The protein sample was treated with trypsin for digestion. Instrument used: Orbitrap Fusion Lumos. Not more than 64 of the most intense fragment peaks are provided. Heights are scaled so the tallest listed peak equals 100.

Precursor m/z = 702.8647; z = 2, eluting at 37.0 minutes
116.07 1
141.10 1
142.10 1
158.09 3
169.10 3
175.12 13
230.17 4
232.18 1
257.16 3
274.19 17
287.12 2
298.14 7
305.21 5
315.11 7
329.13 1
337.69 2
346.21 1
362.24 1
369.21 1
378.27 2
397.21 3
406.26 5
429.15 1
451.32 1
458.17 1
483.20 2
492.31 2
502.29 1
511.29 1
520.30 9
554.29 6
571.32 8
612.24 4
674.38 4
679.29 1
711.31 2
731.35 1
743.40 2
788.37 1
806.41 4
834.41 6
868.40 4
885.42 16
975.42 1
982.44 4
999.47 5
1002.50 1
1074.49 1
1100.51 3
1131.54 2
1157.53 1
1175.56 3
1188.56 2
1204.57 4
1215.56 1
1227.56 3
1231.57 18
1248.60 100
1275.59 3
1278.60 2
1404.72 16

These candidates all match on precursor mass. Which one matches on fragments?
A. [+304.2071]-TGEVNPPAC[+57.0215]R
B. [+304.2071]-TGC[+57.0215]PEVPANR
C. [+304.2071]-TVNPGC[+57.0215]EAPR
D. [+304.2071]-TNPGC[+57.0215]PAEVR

D, peptide [+304.2071]-TNPGC[+57.0215]PAEVR. Per candidate, the matched b and y ions number 3 for A, 3 for B, 3 for C and 13 for D.

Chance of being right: 0.99
Fragment matches: y2 at 274.19, y8 at 885.42, parent at 1404.72, y1 at 175.12, b2 at 520.30, y5 at 571.32, PAE internal at 298.14, PGC[+57.0215] internal at 315.11, b5 at 834.41, y5-NH3 at 554.29, y9 at 999.47, b1 at 406.26, cleaved tag at 305.21, y9-NH3 at 982.44, y8-NH3 at 868.40, b4 at 674.38, PGC[+57.0215]PAE internal at 612.24, a5 at 806.41, y2-NH3 at 257.16, y1-NH3 at 158.09, PAEV internal at 397.21, PGC[+57.0215]PA internal at 483.20, a2 at 492.31, b8 at 1131.54, a1 at 378.27, y7 at 788.37, b2-H2O at 502.29, NPGC[+57.0215] internal at 429.15, C[+57.0215]PAE internal at 458.17, y6 at 731.35, C[+57.0215]PA internal at 329.13, b7 at 1002.50